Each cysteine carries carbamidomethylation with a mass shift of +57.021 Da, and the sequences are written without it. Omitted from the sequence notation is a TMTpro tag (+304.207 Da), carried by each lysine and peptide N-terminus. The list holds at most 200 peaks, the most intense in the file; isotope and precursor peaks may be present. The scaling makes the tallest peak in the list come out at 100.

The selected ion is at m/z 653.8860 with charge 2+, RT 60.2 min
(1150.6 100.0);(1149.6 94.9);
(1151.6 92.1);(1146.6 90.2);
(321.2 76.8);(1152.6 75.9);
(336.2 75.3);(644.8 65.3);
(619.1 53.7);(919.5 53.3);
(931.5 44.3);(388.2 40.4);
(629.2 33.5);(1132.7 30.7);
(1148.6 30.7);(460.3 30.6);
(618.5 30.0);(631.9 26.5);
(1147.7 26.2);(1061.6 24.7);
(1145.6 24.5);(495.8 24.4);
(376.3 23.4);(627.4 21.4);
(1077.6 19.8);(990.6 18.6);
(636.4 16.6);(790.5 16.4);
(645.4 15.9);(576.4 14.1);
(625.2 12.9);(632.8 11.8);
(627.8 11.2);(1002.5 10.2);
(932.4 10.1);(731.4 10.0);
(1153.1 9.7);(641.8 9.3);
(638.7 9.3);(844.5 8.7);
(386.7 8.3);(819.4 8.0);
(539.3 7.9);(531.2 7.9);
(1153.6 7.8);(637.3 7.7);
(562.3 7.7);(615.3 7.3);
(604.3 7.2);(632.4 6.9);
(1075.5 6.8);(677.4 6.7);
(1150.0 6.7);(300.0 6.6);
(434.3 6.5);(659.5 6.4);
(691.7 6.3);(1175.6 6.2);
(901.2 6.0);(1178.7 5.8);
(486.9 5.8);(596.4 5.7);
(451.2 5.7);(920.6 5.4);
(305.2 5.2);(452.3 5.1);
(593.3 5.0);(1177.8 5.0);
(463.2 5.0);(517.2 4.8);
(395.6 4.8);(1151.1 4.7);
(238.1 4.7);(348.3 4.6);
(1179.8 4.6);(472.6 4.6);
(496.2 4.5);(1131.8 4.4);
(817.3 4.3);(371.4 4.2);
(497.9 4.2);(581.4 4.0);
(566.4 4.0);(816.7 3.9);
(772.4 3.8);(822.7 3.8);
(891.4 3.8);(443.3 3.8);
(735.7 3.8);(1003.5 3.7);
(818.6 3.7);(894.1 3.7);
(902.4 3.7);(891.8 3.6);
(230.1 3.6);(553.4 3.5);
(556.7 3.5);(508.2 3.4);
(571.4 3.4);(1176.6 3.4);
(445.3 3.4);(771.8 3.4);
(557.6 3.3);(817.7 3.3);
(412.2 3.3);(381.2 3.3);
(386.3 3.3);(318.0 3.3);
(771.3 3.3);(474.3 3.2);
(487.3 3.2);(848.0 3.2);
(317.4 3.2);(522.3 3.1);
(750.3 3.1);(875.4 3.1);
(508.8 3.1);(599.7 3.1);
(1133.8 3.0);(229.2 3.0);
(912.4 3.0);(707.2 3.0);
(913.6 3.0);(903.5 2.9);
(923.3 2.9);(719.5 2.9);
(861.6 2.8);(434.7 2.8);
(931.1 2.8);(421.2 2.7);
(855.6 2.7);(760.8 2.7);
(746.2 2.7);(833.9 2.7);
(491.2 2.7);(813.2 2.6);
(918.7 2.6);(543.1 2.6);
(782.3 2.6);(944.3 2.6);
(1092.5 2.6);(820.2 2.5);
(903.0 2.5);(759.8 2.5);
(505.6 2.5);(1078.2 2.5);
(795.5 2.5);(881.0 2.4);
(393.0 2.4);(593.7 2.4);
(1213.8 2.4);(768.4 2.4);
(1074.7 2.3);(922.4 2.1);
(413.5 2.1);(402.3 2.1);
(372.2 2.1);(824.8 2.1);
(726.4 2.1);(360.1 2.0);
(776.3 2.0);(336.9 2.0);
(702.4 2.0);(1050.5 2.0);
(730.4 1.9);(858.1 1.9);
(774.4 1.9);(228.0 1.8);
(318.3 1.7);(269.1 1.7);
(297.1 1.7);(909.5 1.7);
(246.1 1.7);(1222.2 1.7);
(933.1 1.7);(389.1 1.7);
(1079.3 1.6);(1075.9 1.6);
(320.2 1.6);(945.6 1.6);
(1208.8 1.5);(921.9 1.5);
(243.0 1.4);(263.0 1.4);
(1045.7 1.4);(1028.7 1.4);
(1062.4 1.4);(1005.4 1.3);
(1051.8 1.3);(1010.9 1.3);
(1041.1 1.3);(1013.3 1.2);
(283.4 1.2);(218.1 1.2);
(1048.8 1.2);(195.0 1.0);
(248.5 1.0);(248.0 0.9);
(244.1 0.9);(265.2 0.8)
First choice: ASLTLEAAAR
Estimated confidence: firm
Lower-ranked matches: none in contention
Mods: only the fixed ones
Precursor error: -0.2 ppm
Matched intensity: 21%
Cleavages seen: 9 of 9
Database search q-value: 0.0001
Neutral mass: 1305.757 Da
Peaks accounted for: y2-NH3 229.2, a1 348.3, b1 376.3, y4 388.2, y4 iso1 389.1, b2-H2O 445.3, b2 463.2, b3 576.4, parent-H2O++ 644.8, b4-H2O 659.5, b4 677.4, y7 731.4, b5-H2O 772.4, b5 790.5, y8 844.5, b6 919.5, b6 iso1 920.6, y9 931.5, y9 iso1 932.4, b7 990.6, b8 1061.6, b8 iso1 1062.4, b9 1132.7, b9 iso1 1133.8

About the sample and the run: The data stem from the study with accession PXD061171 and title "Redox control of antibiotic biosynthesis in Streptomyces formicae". Sample species: Streptomyces formicae. Conditions of this sample: material: whole-cell biomass; medium: SFM agar; time: 5 days growth. The proteins were cleaved with trypsin. The instrument was Orbitrap Eclipse, and the fragmentation method was CID. Fragment tolerance: 0.5 m/z.